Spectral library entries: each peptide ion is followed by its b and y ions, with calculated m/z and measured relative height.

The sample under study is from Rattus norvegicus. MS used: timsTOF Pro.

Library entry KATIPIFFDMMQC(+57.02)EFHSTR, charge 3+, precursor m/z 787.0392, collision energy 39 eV
324.17 = 696 [y5++]
363.20 = 587 [y3]
414.27 = 188 [b4]
500.26 = 312 [y4]
511.32 = 471 [b5]
532.73 = 1000 [y8++]
647.33 = 522 [y5]
663.77 = 732 [y10++]
771.48 = 457 [b7]
776.37 = 246 [y6]
868.35 = 515 [y13++]
936.40 = 391 [y7]
973.42 = 674 [y15++]
1064.46 = 225 [y8]
1195.50 = 427 [y9]

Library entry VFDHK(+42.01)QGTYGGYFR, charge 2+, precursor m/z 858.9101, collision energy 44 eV
485.25 = 472 [y3]
499.23 = 539 [b4]
542.27 = 406 [y4]
599.29 = 670 [y5]
669.34 = 780 [b5]
762.36 = 483 [y6]
797.39 = 604 [b6]
863.40 = 121 [y7]
920.43 = 374 [y8]
955.46 = 1000 [b8]
1048.48 = 527 [y9]
1118.53 = 275 [b9]
1218.59 = 483 [y10]
1355.65 = 99 [y11]
1395.63 = 417 [b12]
1542.70 = 220 [b13]

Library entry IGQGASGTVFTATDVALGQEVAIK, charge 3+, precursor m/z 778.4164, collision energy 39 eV
260.20 = 374 [y2]
299.17 = 274 [b3]
427.23 = 39 [b5]
429.26 = 417 [y8++]
430.30 = 235 [y4]
464.78 = 226 [y9++]
514.26 = 604 [b6]
514.31 = 409 [y10++]
559.34 = 300 [y5]
571.28 = 191 [b7]
657.87 = 87 [y13++]
672.33 = 239 [b8]
687.40 = 278 [y6]
744.43 = 1000 [y7]
771.40 = 278 [b9]
781.92 = 426 [y15++]
857.51 = 491 [y8]
918.47 = 170 [b10]
928.55 = 717 [y9]
1019.52 = 356 [b11]
1027.61 = 217 [y10]
1090.55 = 200 [b12]
1142.64 = 283 [y11]
1191.60 = 209 [b13]
1243.69 = 109 [y12]
1306.63 = 130 [b14]
1314.73 = 378 [y13]
1476.73 = 43 [b16]
1589.82 = 178 [b17]

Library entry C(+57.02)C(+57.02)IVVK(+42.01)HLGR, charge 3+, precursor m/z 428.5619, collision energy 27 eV
232.14 = 561 [y2]
321.07 = 697 [b2]
326.70 = 765 [y5++]
345.22 = 515 [y3]
376.23 = 515 [y6++]
425.77 = 606 [y7++]
434.15 = 508 [b3]
482.28 = 205 [y4]
482.31 = 765 [y8++]
533.22 = 417 [b4]
562.32 = 659 [y9++]
632.29 = 371 [b5]
652.39 = 500 [y5]
751.46 = 545 [y6]
850.53 = 1000 [y7]
963.61 = 348 [y8]

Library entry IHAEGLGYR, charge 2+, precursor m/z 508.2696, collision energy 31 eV
251.15 = 187 [b2]
322.19 = 44 [b3]
338.18 = 98 [y2]
395.20 = 93 [y3]
451.23 = 89 [b4]
508.25 = 91 [b5]
508.29 = 63 [y4]
565.31 = 255 [y5]
678.36 = 48 [b7]
694.35 = 270 [y6]
765.39 = 1000 [y7]
902.45 = 27 [y8]

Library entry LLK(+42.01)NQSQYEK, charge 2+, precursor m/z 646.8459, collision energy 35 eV
227.18 = 420 [b2]
276.16 = 625 [y2]
397.28 = 402 [b3]
439.22 = 544 [y3]
511.32 = 295 [b4]
567.28 = 607 [y4]
639.38 = 428 [b5]
654.31 = 527 [y5]
782.37 = 1000 [y6]
896.41 = 759 [y7]
1066.52 = 562 [y8]
1179.60 = 464 [y9]